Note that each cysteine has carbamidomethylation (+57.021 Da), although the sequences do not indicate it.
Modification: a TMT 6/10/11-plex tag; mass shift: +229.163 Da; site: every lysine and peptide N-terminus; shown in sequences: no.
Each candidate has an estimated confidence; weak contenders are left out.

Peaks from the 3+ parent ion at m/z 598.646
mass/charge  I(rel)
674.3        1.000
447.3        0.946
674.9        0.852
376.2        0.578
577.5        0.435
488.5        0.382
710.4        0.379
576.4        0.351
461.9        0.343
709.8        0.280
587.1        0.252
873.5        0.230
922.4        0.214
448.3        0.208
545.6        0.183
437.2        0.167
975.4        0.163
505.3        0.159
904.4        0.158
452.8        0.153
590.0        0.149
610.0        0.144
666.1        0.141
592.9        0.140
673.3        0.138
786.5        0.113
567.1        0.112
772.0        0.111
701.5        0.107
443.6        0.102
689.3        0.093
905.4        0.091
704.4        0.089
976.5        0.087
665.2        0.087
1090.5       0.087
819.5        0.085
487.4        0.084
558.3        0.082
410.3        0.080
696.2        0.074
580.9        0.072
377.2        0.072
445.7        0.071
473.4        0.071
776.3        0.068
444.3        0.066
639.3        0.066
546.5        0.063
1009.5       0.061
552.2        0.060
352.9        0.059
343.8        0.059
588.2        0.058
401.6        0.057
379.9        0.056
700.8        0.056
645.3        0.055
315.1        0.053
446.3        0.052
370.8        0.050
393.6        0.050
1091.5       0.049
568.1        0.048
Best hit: SGIDSSQADQEAK
Estimated confidence: almost certain, 99%
Elemental formula: C68[13C]8H126N18[15N]2O29
Theoretical neutral mass: 1792.9209 Da
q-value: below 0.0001
Stretches of unproven order: S1-I3, D4-S5
Assignments: {"352.9": "y4²⁺", "376.2": "y1", "377.2": "y1 13C", "379.9": "b6-H2O²⁺", "410.3": "y5²⁺", "445.7": "y6²⁺", "447.3": "y2", "448.3": "y2 13C", "452.8": "b7²⁺", "487.4": "b3", "488.5": "b8²⁺", "545.6": "b9²⁺", "558.3": "y3-H2O", "576.4": "y3", "592.9": "precursor-H2O³⁺", "610.0": "b10²⁺", "645.3": "y10-H2O²⁺", "674.3": "b11²⁺", "689.3": "b5", "700.8": "b12-H2O²⁺", "704.4": "y4", "709.8": "b12²⁺", "776.3": "b6", "819.5": "y5", "904.4": "b7", "905.4": "b7 13C", "975.4": "b8", "976.5": "b8 13C", "1090.5": "b9", "1091.5": "b9 13C"}

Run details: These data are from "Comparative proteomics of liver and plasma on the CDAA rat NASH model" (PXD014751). Sample source (organism): Rattus norvegicus. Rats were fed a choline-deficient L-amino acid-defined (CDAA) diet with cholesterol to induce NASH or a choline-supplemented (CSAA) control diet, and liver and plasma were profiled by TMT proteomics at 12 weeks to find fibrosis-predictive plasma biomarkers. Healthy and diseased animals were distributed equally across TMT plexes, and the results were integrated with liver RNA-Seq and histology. The sample: strain: Han Wistar (RjHan:WI); time: 12 weeks on diet; diet: CDAA and CSAA animals mixed in one TMT plex. The peptides come from proteins digested with trypsin. Measured on Orbitrap Fusion Lumos (CID). The fragment scans are low resolution (about ±0.5 m/z).